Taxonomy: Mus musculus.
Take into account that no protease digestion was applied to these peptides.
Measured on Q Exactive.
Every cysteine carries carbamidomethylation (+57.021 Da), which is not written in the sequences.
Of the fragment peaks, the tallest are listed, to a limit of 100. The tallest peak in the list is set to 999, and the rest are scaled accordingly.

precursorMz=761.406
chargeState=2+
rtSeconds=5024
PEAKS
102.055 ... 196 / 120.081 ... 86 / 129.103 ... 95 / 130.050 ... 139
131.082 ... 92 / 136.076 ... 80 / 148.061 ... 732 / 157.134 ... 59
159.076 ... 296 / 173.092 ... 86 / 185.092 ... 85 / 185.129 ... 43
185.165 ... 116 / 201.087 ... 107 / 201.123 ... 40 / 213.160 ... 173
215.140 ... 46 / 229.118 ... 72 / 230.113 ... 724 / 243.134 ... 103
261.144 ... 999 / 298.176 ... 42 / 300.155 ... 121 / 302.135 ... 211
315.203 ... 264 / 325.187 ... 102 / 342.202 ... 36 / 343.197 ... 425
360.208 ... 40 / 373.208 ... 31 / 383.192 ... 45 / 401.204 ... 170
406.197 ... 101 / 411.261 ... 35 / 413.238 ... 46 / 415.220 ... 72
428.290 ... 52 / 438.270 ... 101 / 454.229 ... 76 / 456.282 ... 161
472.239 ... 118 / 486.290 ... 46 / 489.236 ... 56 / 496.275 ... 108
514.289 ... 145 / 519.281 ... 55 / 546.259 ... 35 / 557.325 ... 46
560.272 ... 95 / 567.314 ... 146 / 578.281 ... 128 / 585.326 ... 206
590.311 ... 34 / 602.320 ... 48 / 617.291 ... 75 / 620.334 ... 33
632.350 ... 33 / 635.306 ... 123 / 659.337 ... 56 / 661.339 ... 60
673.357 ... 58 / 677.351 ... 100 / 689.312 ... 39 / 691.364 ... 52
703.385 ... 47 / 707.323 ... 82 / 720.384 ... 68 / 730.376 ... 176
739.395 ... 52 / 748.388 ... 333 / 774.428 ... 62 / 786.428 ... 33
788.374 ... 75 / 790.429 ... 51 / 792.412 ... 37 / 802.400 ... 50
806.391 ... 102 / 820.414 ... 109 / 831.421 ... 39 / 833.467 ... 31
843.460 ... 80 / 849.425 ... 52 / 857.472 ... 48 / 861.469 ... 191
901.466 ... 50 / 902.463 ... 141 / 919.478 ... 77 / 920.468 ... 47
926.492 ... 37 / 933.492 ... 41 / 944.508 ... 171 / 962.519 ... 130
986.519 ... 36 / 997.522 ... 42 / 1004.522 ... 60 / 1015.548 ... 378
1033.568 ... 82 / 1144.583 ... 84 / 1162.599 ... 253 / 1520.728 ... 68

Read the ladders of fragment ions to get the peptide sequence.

Precursor (2+) at m/z 761.406: neutral mass 1520.797 Da.

Beginning at water plus a proton (19.018), read the y ions from the C-terminus:
y1 148.061: +129.043 = E
y2 261.144: +113.083 = L/I
y(n) 661.339: +400.195 = an unread stretch
y(n) 774.428: +113.089 = L/I
Subtracting the last y ion from MH+: 747.38 = an unread stretch

We read the b series from the N-terminus, starting from a proton (1.007):
b2 159.076: +158.069 = maybe A + S, or G + T; order not shown
b3 230.113: +71.037 = A
b4 343.197: +113.084 = L/I
b5 456.282: +113.085 = L/I
b6 585.326: +129.044 = E
b7 748.388: +163.062 = Y
b8 861.469: +113.081 = L/I
b9 962.519: +101.050 = T
b11 1162.599: +200.080 = maybe A + E; order not shown
Final b -> MH+ less water: 341.20 = an unread stretch

Between the cleavages of b 1162.599 and y 261.144, by the precursor mass: 99.07 = V

Putting the steps together: {158.069}ALLEYLT{200.080}VLE. This is not a full sequence. Any L could be I.

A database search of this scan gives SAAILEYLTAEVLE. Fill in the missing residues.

- SA: calculated 158.069, observed 158.069
- AE: calculated 200.080, observed 200.080
Its calculated mass is 1520.797 Da, and the precursor gives 1520.797.

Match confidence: confident
Annotation:
148.061,y1 +E
261.144,y2 +L
661.339,y6
774.428,y7 +L
159.076,b2 +SA
230.113,b3 +A
343.197,b4 +I
456.282,b5 +L
585.326,b6 +E
748.388,b7 +Y
861.469,b8 +L
962.519,b9 +T
1162.599,b11 +AE
130.050,y1-H2O
243.134,y2-H2O
342.202,y3-H2O
919.478,y8-H2O
325.187,b4-H2O
438.270,b5-H2O
567.314,b6-H2O
730.376,b7-H2O
843.460,b8-H2O
944.508,b9-H2O
1015.548,b10-H2O
1144.583,b11-H2O
131.082,a2
315.203,a4
428.290,a5
157.134,internal AI-CO
173.092,internal TA
185.129,internal AI
185.165,internal VL-CO
201.087,internal AE
201.123,internal EV-CO
213.160,internal VL
215.140,internal LT
229.118,internal EV
300.155,internal AEV
302.135,internal TAE
401.204,internal TAEV
406.197,internal LEY
413.238,internal AEVL
415.220,internal LTAE
519.281,internal ILEY
102.055,imm. E
136.076,imm. Y